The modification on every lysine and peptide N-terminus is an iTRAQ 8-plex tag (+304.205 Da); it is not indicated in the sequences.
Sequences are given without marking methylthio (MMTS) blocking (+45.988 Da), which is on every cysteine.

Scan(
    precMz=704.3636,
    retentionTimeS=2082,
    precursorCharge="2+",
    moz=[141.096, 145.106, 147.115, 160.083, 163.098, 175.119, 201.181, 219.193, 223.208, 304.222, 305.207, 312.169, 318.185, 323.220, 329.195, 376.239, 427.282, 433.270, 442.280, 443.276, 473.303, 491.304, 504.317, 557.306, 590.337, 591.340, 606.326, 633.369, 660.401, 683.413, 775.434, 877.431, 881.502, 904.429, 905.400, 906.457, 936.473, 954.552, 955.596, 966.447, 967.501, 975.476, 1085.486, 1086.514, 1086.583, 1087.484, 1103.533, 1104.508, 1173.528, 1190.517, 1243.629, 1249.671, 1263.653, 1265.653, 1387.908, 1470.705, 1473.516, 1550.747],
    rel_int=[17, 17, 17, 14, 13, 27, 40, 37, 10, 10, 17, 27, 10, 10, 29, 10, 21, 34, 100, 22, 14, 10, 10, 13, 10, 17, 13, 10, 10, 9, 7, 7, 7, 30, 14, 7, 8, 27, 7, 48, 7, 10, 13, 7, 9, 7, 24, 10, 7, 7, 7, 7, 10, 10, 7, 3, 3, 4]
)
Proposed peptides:
  QASMEDIPGR, probability 0.99
PTMs: only the fixed ones
Chemical formula: C51[13C]7H98N17[15N]O20S
Explained intensity: 38%
Backbone bonds with an ion: 7 of 9
Organism: Homo sapiens
Order not fixed by the main ion series: M4-E5, P8-G9
Fragment ions: 175.119 = y1; 329.195 = y3; 442.280 = y4; 557.306 = y5; 904.429 = y8; 975.476 = y9; 433.270 = b1; 504.317 = b2; 591.340 = b3; 966.447 = b6; 312.169 = y3-17

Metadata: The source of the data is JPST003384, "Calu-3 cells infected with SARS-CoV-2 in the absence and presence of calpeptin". The sample was taken from Homo sapiens. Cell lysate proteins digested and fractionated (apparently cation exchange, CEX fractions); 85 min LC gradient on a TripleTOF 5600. Experimental condition: strain: Calu-3; material: cells. Protease for the digest: trypsin. Acquired on TripleTOF 5600.